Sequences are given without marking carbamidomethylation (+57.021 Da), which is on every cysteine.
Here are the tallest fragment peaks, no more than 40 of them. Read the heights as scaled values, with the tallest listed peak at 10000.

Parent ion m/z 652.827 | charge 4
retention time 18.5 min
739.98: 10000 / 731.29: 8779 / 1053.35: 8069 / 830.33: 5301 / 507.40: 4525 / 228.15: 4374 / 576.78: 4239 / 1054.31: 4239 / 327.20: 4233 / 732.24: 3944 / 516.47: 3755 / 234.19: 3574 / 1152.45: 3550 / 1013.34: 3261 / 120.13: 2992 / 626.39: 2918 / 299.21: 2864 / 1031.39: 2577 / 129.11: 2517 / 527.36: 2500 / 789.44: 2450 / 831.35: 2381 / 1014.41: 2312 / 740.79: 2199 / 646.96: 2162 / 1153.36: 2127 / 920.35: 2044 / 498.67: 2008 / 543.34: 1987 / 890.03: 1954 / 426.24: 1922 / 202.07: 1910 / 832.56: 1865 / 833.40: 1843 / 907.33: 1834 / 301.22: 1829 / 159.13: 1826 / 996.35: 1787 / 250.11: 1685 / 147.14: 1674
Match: NYRPAEVNSVGGLVVGSTDESKDSK, probability 0.99
Monoisotopic mass: 2607.2776 Da
Explained intensity: 64%
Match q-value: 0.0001
Species: Drosophila melanogaster
Precursor neutral mass: 2607.279 Da
Assignments:
y1 147.14
y2 234.19
y9 996.35
y9++ 498.67
y10 1053.35
y10++ 527.36
y11 1152.45
y11++ 576.78
y12++ 626.39
y15++ 739.98
y16++ 789.44
y18++ 890.03
b6 731.29
b7 830.33
b9 1031.39
b9++ 516.47
y1-H2O 129.11
a2 250.11
b6 isotope 732.24
b7 isotope 831.35
y10 isotope 1054.31
y11 isotope 1153.36

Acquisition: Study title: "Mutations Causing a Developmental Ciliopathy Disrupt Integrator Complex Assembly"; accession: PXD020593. The study covers Drosophila melanogaster and Homo sapiens. Sample details: strain: S2. Protein cleavage by trypsin. Source instrument: Orbitrap Fusion. Fragment tolerance: 0.5 m/z.